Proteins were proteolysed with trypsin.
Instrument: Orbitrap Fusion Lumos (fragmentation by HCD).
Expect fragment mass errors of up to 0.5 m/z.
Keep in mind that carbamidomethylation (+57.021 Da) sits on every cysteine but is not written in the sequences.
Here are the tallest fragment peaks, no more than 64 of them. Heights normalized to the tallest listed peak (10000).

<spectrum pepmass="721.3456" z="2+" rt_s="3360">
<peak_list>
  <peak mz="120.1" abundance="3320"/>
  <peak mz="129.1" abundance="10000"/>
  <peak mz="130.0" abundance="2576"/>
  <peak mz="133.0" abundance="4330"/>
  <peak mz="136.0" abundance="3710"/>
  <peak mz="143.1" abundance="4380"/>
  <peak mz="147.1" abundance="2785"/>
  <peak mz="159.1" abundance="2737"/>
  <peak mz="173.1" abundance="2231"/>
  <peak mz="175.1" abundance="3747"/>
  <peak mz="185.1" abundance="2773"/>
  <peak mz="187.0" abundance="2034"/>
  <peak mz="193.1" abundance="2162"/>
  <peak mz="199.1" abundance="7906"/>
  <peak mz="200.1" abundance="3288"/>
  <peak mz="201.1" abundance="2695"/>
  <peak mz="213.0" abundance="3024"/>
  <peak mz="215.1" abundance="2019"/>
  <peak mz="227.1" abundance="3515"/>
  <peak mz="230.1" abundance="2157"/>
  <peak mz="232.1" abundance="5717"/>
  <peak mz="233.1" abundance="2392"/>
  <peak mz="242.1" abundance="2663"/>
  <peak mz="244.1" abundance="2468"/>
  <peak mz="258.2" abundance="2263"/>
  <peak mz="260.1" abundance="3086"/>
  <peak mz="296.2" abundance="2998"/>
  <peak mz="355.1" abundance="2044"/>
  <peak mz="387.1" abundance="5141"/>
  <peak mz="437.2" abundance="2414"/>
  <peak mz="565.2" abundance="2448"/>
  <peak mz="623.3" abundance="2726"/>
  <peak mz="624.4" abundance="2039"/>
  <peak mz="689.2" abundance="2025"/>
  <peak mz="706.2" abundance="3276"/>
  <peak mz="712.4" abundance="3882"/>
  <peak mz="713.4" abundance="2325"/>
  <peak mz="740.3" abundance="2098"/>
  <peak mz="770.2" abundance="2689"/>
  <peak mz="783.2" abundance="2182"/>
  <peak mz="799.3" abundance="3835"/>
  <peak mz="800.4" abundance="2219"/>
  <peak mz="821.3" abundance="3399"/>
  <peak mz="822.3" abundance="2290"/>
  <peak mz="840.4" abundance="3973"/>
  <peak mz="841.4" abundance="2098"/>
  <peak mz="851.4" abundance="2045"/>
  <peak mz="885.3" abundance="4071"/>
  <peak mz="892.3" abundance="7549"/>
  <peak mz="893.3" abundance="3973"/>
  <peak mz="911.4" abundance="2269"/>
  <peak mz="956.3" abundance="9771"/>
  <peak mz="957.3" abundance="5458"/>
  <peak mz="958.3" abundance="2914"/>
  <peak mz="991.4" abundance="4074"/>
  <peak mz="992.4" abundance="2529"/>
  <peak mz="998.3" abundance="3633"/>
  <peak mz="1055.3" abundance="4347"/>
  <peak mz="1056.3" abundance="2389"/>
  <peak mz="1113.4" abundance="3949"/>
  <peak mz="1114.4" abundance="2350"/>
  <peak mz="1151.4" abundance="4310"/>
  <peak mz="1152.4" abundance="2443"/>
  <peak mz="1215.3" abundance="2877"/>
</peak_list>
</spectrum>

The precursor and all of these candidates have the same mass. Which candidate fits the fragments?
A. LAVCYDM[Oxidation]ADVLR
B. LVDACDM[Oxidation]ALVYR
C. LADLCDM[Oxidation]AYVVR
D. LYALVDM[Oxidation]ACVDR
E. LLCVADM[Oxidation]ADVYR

Select E (LLCVADM[Oxidation]ADVYR). Series b and y, matched ions: 5 for A, 6 for B, 2 for C, 4 for D and 10 for E.

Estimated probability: 99%
Annotated peaks: y1 175.1 | y3 437.2 | y5 623.3 | y6 770.2 | y7 885.3 | y8 956.3 | y9 1055.3 | y10 1215.3 | b2 227.1 | b3 387.1 | a2 199.1 | precursor-H2O++ 712.4 | immonium Y 136.0 | y8 M+1 957.3 | y9 M+1 1056.3